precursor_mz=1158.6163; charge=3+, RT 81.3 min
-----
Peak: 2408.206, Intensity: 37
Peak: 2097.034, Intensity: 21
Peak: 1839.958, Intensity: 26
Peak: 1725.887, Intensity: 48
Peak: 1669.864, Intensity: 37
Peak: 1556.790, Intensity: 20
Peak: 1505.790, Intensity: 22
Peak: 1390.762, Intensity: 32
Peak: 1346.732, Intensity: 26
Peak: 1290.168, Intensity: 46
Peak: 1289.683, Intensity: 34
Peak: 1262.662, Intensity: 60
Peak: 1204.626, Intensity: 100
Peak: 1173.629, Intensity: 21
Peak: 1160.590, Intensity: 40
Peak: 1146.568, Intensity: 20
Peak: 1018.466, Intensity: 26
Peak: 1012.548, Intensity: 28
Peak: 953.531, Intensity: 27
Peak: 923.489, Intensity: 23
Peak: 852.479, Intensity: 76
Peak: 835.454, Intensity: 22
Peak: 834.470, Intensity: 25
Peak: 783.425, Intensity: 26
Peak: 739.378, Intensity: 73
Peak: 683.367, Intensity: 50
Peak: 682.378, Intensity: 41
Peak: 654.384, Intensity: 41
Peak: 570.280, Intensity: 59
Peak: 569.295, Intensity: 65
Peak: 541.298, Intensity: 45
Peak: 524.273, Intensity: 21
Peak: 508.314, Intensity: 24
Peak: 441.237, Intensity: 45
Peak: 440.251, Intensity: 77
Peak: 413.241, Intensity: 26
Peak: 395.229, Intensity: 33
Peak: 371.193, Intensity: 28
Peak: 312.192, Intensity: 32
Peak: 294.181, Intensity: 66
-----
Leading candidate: ITPTLQELGIPTIEELGYDKPELALK[Carbamidomethyl]SVYDA (prob. 0.35); alternatively something else (prob. 0.65)
Precursor neutral mass: 3472.827 Da
Peaks accounted for:
- 294.181: b3-H2O
- 312.192: b3
- 371.193: internal LQE
- 395.229: b4-H2O
- 413.241: b4
- 440.251: internal PTLQ
- 441.237: internal PTIE
- 508.314: b5-H2O
- 569.295: internal PTLQE
- 570.280: internal PTIEE
- 654.384: b6
- 682.378: internal PTLQEL
- 683.367: internal PTIEEL
- 783.425: b7
- 923.489: y8
- 953.531: b9
- 1204.626: y21^2
- 1262.662: y11
- 1289.683: y23^2
- 1390.762: y12
- 1505.790: y13
- 1725.887: y15
- 2097.034: y18
- 2408.206: y21

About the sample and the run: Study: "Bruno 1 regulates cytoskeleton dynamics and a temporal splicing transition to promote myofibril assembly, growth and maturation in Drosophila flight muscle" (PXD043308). The sample was obtained from Drosophila melanogaster. The sample: material: flight muscle. Proteins were cut into peptides with trypsin. The instrument in this experiment was Q Exactive HF; ions were fragmented by HCD.